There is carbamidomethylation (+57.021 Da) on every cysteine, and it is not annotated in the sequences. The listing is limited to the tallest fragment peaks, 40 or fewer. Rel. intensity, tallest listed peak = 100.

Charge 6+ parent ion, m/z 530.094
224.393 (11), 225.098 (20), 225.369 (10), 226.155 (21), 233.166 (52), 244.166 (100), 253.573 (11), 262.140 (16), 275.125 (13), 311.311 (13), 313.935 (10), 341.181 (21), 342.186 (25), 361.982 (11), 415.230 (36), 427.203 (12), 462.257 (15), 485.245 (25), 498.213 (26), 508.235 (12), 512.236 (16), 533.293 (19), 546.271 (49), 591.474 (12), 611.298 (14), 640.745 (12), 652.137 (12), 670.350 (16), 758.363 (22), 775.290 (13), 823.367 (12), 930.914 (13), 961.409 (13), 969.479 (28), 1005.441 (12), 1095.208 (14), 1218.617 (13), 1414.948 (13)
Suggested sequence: FLSHCLLVTLACHHPGDFTPAMHASLDK
Estimated confidence: 90%
Other candidates: -
Modified residues: only the fixed ones
Molecular formula: C141H215N39O39S3
Calculated mass: 3174.5202 Da
Matched intensity: 30%
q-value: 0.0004
Observed mass: 3174.520 Da
Matched peaks: a2 233.166, y2 262.140, y4 462.257, b4 485.245, internal LSHC 498.213, internal PAMHA 508.235, y5 533.293, y6 670.350, b6 758.363, y9 969.479

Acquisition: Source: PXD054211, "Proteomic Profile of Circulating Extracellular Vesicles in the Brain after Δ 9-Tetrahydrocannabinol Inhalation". Sample origin: Rattus norvegicus. The study asks whether inhaled delta-9-tetrahydrocannabinol (THC) changes the protein cargo of extracellular vesicles circulating in rat cerebrospinal fluid. Male and female rats received acute (single 1 h session) or chronic (14 days) aerosolized THC or vehicle; CSF from 3 rats of the same sex and treatment was pooled per sample and EVs were analysed by label-free proteomics. CSF EVs isolated by size-exclusion columns, lysed in RIPA, chloroform/methanol precipitated, reduced, alkylated, trypsin digested, C18 desalted; nanoLC-MS/MS on Q Exactive HF-X with HCD, label-free quantitation, triplicate injections. Conditions of this sample: strain: Wistar; material: cerebrospinal fluid extracellular vesicles; extract: size-exclusion EV isolation, RIPA lysis, tryptic digest. Digestion enzyme: trypsin. Recorded on Q Exactive HF-X.